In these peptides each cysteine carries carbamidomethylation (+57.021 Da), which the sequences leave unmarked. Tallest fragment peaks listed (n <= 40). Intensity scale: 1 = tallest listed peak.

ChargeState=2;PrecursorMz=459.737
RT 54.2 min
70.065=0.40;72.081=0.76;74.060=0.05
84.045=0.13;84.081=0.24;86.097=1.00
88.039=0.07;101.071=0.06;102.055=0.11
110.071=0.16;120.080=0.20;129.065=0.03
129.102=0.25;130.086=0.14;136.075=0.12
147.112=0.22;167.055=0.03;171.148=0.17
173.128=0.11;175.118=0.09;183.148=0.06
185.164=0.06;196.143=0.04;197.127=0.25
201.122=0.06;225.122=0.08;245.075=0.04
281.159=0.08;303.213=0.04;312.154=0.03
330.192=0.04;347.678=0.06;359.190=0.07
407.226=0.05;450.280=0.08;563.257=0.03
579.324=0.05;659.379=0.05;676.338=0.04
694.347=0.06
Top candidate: [-17.0265]-QLDEFRK
Reliability: 99%
Next best: none
Formula: C41H63N11O13
Calculated mass: 917.4607 Da
Matched intensity: 57%
Backbone bonds with an ion: 5 of 6
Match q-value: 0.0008
Organism: Sparus aurata
Order taken from the database: Q1-L2
Interpreted peaks:
84.05  a1
84.08  imm(K-NH3)
86.10  imm(L/I)
88.04  imm(D)
101.07  imm(Q)
102.06  imm(E)
120.08  imm(F)
129.10  y1-H2O
130.09  y1-NH3
147.11  y1
197.13  a2
225.12  b2
245.08  DE internal
281.16  y4-H2O²⁺
303.21  y2
312.15  a3
347.68  y5²⁺
450.28  y3
579.32  y4
676.34  y5-H2O
694.35  y5

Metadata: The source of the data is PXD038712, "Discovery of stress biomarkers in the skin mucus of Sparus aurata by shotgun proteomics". Species: Sparus aurata. Sample conditions: material: skin mucus; treatment: hypoxia. Enzymatic digestion was performed using trypsin. The instrument used was Q Exactive.